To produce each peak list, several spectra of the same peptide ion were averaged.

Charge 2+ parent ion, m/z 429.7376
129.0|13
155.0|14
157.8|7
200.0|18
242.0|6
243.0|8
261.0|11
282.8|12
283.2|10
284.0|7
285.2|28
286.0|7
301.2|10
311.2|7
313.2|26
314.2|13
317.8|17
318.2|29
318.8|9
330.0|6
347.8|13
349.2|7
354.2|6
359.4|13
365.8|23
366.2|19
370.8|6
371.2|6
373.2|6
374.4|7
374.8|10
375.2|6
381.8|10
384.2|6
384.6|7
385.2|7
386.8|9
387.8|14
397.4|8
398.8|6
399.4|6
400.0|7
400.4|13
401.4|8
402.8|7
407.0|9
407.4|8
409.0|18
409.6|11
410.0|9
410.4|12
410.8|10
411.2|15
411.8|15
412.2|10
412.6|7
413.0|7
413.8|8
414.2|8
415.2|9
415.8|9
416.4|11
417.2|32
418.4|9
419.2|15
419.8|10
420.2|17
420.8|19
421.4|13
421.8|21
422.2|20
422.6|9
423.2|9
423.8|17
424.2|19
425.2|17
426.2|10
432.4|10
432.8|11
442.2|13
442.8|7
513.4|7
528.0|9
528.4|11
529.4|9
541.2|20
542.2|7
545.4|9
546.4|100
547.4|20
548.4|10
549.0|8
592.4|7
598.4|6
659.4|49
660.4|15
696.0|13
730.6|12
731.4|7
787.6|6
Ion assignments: b2 129.0, b3 200.0, y2 261.0, b4 313.2, y3 318.2, y4 417.2, y4 isotope 418.4, parent-H2O²⁺ 420.8, b5-H2O 424.2, b5 442.2, b6 541.2, b6 isotope 542.2, y5 546.4, y5 isotope 547.4, b7 598.4, y6 659.4, y6 isotope 660.4
Sequence: AGAIEVGNK, probability 0.99
Modified residues: none; Formula: C36H63N11O13; Calculated mass: 857.4607 Da; Intensity explained: 32%

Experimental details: The sample originates from Danio rerio. Method used for fragmentation: CID. Fragment tolerance: 0.5 m/z.